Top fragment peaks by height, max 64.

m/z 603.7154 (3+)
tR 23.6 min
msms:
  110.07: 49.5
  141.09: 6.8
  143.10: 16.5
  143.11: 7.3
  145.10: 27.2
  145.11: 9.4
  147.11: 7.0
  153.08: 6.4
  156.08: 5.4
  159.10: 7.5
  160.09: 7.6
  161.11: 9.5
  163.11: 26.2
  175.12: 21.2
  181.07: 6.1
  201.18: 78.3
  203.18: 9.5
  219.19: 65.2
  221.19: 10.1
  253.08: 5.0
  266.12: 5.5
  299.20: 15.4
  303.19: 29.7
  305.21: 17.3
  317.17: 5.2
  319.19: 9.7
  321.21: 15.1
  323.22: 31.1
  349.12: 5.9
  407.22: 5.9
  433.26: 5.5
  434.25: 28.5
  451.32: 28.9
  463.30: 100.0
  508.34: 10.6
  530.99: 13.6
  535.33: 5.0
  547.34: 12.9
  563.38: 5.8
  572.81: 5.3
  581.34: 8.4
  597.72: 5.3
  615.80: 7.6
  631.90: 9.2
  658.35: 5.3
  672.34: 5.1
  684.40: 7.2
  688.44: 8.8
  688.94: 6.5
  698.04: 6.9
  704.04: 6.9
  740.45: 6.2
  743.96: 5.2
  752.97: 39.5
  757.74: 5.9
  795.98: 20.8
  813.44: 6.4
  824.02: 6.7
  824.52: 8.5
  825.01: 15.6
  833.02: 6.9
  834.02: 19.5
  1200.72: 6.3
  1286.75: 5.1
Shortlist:
- (itraq8)-EIHELK(itraq8)K(itraq8), 99%
Molecular formula: C61[13C]21H141N20[15N]3O21
Error: -2.4 ppm
Share of listed intensity explained: 19%
Bonds covered: 5 of 6
Protein match: Mannose-6-phosphate isomerase (C7M84_004860, A0A3R7SV40)
Position in protein: 154-160
Measured neutral mass: 1808.124 Da
Marked peaks:
110.07	imm H
305.21	tag ion
407.22	b_4^2+
434.25	b_1
451.32	y_1
547.34	b_2
563.38	y_4^2+
597.72	prec-18^3+
631.90	y_5^2+
684.40	b_3
688.44	y_6^2+
813.44	b_4

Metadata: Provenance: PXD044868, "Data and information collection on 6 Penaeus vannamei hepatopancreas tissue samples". Material from Penaeus vannamei was analysed. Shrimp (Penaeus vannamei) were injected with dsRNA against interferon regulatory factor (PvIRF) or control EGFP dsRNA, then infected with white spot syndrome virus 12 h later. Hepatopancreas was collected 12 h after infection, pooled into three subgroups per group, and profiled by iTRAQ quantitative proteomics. Experimental condition: material: hepatopancreas; treatment: white spot syndrome virus infection; time: 12 h post infection. Protease for the digest: trypsin. Spectrometer: Q Exactive HF.